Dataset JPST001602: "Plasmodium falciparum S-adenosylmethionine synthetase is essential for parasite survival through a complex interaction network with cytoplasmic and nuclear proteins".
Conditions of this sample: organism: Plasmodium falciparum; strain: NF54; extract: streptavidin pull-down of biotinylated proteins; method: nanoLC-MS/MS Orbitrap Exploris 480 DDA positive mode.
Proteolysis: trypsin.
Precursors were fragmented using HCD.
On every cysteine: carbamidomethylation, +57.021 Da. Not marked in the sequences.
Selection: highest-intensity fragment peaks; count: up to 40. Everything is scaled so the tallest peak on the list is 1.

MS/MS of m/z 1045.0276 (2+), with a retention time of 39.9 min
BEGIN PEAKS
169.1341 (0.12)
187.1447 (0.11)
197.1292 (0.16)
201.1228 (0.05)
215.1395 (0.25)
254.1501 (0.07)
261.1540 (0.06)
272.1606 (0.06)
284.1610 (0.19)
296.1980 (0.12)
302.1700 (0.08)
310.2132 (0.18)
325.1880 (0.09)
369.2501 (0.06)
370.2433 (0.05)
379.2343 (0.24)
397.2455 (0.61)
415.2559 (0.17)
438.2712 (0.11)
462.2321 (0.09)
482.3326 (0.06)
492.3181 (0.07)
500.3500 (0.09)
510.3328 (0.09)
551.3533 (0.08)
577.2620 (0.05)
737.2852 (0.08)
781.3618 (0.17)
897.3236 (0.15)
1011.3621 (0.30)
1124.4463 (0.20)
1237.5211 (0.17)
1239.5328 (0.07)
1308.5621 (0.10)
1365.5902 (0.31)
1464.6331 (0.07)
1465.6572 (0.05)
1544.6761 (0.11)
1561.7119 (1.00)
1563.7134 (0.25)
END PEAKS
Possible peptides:
1) ITLSLPVGALINCCDNSGGK, 0.99
Molecular formula: C87H149N25O30S2 | Theoretical neutral mass: 2088.0344 Da | Mass error: +3.0 ppm | Cleavages seen: 14 of 19 | Precursor neutral mass: 2088.041 Da | Order not fixed by the main ion series: I1-T2, L3-S4, N16-S17, G18-K20
Peak annotations: 1561.7119 y15, 397.2455 b4-H2O, 1365.5902 y13, 1011.3621 y9, 215.1395 b2, 1124.4463 y10, 284.1610 int. TLS-H2O, 310.2132 b3-H2O, 781.3618 y15++, 415.2559 b4, 1237.5211 y11, 197.1292 b2-H2O, 897.3236 y8, 1544.6761 y15-NH3, 438.2712 int. PVGAL, 187.1447 a2, 1308.5621 y12, 510.3328 b5-H2O, 325.1880 int. PVGA, 462.2321 y5, 737.2852 y7, 551.3533 int. PVGALI, 302.1700 int. TLS, 254.1501 int. PVG, 1464.6331 y14, 261.1540 y3, 577.2620 y6, 201.1228 int. LS